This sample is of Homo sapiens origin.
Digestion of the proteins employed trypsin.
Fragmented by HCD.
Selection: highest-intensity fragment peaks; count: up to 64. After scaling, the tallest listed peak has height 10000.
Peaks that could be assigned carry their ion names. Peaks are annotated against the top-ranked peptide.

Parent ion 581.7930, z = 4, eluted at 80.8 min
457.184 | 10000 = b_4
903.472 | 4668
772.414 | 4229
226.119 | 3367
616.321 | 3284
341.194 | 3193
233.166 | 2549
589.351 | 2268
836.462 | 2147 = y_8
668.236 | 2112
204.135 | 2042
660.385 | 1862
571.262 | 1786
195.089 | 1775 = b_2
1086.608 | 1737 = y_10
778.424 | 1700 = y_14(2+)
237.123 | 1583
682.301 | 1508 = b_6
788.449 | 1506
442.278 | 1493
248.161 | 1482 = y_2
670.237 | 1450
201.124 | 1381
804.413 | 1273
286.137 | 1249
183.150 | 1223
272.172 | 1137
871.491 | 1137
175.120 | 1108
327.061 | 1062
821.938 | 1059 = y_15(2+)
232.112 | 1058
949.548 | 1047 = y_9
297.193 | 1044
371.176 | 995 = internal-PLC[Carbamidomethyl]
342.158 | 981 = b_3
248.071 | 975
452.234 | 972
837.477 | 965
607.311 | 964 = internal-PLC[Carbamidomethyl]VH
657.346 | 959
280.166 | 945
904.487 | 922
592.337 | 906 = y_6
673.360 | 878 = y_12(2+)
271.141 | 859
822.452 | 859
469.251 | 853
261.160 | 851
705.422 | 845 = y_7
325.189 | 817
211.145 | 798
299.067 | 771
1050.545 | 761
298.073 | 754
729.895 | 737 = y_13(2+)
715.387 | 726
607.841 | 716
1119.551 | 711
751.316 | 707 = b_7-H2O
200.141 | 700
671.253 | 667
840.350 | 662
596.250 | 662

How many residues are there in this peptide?
Residues: 21.

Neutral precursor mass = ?
With 1.00728 as the proton mass, (m/z − 1.00728) × 4 = 2323.143 Da.

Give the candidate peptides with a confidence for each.
HGFDPQSPLC[Carbamidomethyl]VHIMLSGTVTK [very strong, 99%]
Probably co-isolated: LFDQAFGLPR [z=2] - y_1 175.12, b_2 261.16, y_2 272.17, y_4 442.28, y_5 589.35, y_6 660.39, y_7 788.45, y_8 903.47, y_9 1050.55